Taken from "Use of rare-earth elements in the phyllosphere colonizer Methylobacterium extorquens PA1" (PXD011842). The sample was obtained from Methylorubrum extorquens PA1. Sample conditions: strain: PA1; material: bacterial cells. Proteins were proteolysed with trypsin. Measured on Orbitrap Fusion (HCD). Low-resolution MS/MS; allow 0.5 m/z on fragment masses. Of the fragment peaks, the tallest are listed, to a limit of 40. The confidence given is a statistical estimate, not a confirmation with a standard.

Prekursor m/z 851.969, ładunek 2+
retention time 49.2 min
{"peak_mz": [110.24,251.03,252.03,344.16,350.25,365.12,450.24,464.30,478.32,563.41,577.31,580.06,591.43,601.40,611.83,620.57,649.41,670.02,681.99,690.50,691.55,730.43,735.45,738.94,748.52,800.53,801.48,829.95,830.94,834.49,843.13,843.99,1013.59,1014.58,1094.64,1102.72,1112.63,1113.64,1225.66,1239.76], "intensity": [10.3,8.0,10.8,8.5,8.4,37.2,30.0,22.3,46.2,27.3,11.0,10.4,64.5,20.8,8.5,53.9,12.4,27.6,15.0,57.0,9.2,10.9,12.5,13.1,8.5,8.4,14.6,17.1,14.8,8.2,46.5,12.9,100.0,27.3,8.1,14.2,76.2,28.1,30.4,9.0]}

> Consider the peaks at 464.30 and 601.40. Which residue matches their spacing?
Spacing 137.10 -> histidine (H), residue mass 137.06.

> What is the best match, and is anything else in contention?
LLNHIVPDTVHVMSK (near certain, 99%)

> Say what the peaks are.
y9 1013.59
y10 1112.63
b5 591.43
b6 690.50
b11++ 620.57
precursor-H2O++ 843.13
b4 478.32
y3 365.12
y11 1225.66
y10 iso1 1113.64
b12++ 670.02
y9 iso1 1014.58
a5 563.41
y4 464.30
y5 601.40
y12++ 681.99
y7 801.48
b10 1102.72
y13++ 738.94
b13++ 735.45
immonium H 110.24
b6 iso1 691.55
b11 1239.76
y10-H2O 1094.64

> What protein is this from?
Fe-S cluster assembly ATPase SufC (sufC, A0A1S1P444), residues 207 to 221.

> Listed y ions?
y3, y4, y5, y7, y9, y10, y11, y12 and y13.